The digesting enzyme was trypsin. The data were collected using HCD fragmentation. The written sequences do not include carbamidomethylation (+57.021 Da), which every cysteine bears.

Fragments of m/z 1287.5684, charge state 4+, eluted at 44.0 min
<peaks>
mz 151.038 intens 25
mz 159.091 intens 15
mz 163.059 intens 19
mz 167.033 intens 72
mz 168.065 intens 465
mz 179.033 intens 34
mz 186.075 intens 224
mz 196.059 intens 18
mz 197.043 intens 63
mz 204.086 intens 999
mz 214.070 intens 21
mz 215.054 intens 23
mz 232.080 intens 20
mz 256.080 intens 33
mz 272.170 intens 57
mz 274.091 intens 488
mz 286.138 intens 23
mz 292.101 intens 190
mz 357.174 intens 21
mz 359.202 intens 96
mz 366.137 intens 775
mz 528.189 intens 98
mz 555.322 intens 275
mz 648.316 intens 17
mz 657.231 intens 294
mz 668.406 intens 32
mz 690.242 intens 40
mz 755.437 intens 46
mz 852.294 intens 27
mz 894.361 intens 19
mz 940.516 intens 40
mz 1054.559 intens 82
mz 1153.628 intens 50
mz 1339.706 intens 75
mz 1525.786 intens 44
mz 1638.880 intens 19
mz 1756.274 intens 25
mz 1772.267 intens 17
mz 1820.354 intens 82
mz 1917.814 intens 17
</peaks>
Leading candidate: no confident match
Observed mass: 5146.244 Da